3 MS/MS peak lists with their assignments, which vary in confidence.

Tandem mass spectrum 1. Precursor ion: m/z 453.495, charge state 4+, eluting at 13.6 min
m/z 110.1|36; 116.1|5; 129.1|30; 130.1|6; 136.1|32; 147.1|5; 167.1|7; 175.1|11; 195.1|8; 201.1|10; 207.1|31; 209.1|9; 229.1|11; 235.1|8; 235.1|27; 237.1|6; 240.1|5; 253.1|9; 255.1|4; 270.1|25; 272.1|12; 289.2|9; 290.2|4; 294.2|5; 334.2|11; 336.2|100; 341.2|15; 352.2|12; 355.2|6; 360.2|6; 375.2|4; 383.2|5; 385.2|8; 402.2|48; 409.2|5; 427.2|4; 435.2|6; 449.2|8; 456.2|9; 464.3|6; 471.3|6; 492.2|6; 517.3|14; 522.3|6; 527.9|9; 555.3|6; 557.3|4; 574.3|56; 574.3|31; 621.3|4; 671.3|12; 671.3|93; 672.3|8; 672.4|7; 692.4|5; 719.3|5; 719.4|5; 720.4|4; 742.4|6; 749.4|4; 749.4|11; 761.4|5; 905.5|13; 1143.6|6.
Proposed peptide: (+42.01)-MDLPAQAEELRARIR
Match confidence: good
PTMs: acetylation on the N-terminus | Chemical formula: C76H131N25O24S | Calculated monoisotopic mass: 1809.9520 Da | Bonds covered: 7 of 14 | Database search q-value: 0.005
Assigned peaks:
m/z 110.1|36 "?"; 116.1|5 "?"; 129.1|30 "?"; 130.1|6 "?"; 136.1|32 "?"; 147.1|5 "?"; 167.1|7 "?"; 175.1|11 "y1"; 195.1|8 "?"; 201.1|10 "?"; 207.1|31 "?"; 209.1|9 "?"; 229.1|11 "?"; 235.1|8 "?"; 235.1|27 "?"; 237.1|6 "?"; 240.1|5 "?"; 253.1|9 "?"; 255.1|4 "?"; 270.1|25 "y2-18"; 272.1|12 "?"; 289.2|9 "b2"; 290.2|4 "?"; 294.2|5 "?"; 334.2|11 "?"; 336.2|100 "y5(2+)"; 341.2|15 "?"; 352.2|12 "?"; 355.2|6 "?"; 360.2|6 "?"; 375.2|4 "?"; 383.2|5 "?"; 385.2|8 "b7(2+)"; 402.2|48 "b3"; 409.2|5 "?"; 427.2|4 "y3-17"; 435.2|6 "?"; 449.2|8 "?"; 456.2|9 "?"; 464.3|6 "?"; 471.3|6 "?"; 492.2|6 "?"; 517.3|14 "?"; 522.3|6 "?"; 527.9|9 "?"; 555.3|6 "?"; 557.3|4 "y9(2+)"; 574.3|56 "?"; 574.3|31 "?"; 621.3|4 "y10(2+)"; 671.3|12 "?"; 671.3|93 "y5"; 672.3|8 "y5 M+1"; 672.4|7 "?"; 692.4|5 "?"; 719.3|5 "?"; 719.4|5 "?"; 720.4|4 "?"; 742.4|6 "?"; 749.4|4 "?"; 749.4|11 "?"; 761.4|5 "?"; 905.5|13 "?"; 1143.6|6 "?".

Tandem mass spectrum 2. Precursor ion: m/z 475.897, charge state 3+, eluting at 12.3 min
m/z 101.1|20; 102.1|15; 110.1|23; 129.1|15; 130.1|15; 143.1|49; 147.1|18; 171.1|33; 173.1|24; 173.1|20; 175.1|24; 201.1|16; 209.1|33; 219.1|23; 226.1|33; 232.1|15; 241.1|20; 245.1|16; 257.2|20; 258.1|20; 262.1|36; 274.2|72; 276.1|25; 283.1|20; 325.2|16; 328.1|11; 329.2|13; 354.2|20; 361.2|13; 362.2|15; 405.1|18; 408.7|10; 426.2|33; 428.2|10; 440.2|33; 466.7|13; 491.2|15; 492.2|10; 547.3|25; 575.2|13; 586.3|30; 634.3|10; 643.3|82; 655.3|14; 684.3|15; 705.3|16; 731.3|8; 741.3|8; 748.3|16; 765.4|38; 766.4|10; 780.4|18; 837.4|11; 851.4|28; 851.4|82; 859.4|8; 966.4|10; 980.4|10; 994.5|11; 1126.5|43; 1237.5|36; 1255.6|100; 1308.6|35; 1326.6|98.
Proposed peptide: MAAADDRKTTM(+15.99)AK
Match confidence: fair
Could also be: TAAC(+57.02)SNAKFGAAEK [speculative]
The fragments do not clearly separate these candidates.
Assigned peaks (best match):
m/z 101.1|20 "?"; 102.1|15 "?"; 110.1|23 "?"; 129.1|15 "y1-18"; 130.1|15 "?"; 143.1|49 "?"; 147.1|18 "y1"; 171.1|33 "?"; 173.1|24 "?"; 173.1|20 "?"; 175.1|24 "a2"; 201.1|16 "y2-17"; 209.1|33 "?"; 219.1|23 "?"; 226.1|33 "?"; 232.1|15 "?"; 241.1|20 "?"; 245.1|16 "?"; 257.2|20 "?"; 258.1|20 "?"; 262.1|36 "?"; 274.2|72 "b3"; 276.1|25 "?"; 283.1|20 "?"; 325.2|16 "?"; 328.1|11 "?"; 329.2|13 "?"; 354.2|20 "?"; 361.2|13 "?"; 362.2|15 "?"; 405.1|18 "?"; 408.7|10 "y11(3+)"; 426.2|33 "y7(2+)"; 428.2|10 "?"; 440.2|33 "?"; 466.7|13 "?"; 491.2|15 "?"; 492.2|10 "?"; 547.3|25 "?"; 575.2|13 "b6"; 586.3|30 "?"; 634.3|10 "?"; 643.3|82 "?"; 655.3|14 "?"; 684.3|15 "?"; 705.3|16 "?"; 731.3|8 "b7"; 741.3|8 "?"; 748.3|16 "?"; 765.4|38 "?"; 766.4|10 "?"; 780.4|18 "?"; 837.4|11 "?"; 851.4|28 "?"; 851.4|82 "y7"; 859.4|8 "b8"; 966.4|10 "y8"; 980.4|10 "?"; 994.5|11 "?"; 1126.5|43 "?"; 1237.5|36 "?"; 1255.6|100 "?"; 1308.6|35 "?"; 1326.6|98 "?".

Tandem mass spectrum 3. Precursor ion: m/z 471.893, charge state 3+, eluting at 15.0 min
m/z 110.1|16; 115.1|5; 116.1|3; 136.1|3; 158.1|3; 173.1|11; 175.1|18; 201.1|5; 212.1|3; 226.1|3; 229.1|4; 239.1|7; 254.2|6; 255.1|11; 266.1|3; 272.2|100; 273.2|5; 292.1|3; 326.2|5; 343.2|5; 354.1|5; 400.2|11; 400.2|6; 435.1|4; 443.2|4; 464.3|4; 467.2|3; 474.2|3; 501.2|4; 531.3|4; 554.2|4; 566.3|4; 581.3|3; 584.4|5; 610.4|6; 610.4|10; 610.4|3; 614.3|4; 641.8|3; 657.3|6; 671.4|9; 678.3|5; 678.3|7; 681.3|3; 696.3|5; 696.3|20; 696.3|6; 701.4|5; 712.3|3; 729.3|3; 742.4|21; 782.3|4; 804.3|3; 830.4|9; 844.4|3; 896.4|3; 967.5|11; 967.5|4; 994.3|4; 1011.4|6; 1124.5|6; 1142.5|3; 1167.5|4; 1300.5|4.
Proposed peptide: no peptide assigned

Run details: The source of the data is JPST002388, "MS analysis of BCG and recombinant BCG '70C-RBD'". Cleavage enzyme: trypsin. The data come from TripleTOF 5600. Fragments were measured at unit resolution, so match them within 0.5 m/z.